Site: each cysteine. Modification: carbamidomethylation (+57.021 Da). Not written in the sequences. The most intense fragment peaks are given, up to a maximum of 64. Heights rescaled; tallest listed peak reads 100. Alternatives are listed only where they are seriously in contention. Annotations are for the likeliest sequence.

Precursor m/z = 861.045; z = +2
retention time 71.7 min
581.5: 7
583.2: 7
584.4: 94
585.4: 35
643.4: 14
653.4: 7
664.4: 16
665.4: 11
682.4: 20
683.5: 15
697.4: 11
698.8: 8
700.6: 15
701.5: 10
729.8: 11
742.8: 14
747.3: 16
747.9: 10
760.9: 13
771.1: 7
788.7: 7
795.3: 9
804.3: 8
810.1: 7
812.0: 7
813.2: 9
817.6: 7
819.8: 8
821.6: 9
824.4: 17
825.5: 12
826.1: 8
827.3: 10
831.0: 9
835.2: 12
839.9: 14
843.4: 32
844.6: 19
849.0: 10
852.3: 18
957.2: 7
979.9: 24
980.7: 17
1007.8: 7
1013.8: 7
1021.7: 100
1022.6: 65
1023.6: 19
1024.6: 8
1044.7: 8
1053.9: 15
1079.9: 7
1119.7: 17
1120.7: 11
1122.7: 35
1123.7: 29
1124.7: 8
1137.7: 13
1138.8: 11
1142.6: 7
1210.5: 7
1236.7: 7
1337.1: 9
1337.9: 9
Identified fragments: 584.4 is y5; 697.4 is y6 +I; 1021.7 is y9 +PQV; 1122.7 is y10 +T; 1137.7 is b11; 581.5 is b6-18; 682.4 is b7-18; 1119.7 is b11-18; 585.4 is y5 13C; 1022.6 is y9 13C; 1120.7 is b11-18 13C; 1123.7 is y10 13C; 1138.8 is b11 13C
Best hit: LATVTLTPQVIPLQVK
Probability: 90%
Alternatives: none close
Modified residues: none | Intensity explained: 44% | Bond coverage: 4 of 15 | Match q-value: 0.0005

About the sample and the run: Sample details: organism: Azotobacter chroococcum; strain: NCIMB 8003; material: cells. Proteins were cut into peptides with trypsin. Data were collected with CID fragmentation on Orbitrap Fusion. Expect fragment mass errors of up to 0.5 m/z.